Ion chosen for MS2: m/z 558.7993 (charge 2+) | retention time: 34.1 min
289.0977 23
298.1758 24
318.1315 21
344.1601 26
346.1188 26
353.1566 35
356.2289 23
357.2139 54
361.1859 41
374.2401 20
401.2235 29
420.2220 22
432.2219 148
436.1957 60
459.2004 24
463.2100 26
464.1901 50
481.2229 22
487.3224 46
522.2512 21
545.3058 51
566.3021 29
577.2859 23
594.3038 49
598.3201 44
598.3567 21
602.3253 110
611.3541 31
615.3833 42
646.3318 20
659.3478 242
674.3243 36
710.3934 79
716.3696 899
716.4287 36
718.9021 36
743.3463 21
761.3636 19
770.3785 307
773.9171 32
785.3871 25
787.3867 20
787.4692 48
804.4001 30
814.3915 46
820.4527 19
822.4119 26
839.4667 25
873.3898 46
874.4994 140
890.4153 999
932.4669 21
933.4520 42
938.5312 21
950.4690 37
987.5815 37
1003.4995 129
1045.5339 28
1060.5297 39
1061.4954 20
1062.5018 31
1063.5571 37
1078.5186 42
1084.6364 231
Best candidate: LLC(+71.04)GGGIAADR, confident
Modifications: propionamide on C3; Elemental formula: C46H81N15O15S; Mass error: +7.4 ppm; Protein's organism: Homo sapiens
Fragment annotation:
  361.1859 y3
  432.2219 y4
  545.3058 y5
  602.3253 y6
  659.3478 y7
  716.3696 y8
  890.4153 y9
  1003.4995 y10
  401.2235 b3
  344.1601 y3-NH3
  873.3898 y9-NH3
  289.0977 internal C(+71.04)GG
  346.1188 internal C(+71.04)GGG

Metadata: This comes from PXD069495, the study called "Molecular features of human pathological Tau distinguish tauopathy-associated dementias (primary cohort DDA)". The sample was obtained from Homo sapiens. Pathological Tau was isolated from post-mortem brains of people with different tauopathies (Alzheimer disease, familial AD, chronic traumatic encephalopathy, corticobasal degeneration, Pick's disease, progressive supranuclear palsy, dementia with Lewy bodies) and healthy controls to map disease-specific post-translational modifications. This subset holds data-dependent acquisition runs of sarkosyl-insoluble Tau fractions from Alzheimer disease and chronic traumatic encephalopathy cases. Experimental condition: material: cerebral cortex; clinical group: chronic traumatic encephalopathy; extract: sarkosyl-insoluble fraction. Proteins were subjected to digestion with trypsin. Recorded on timsTOF Pro.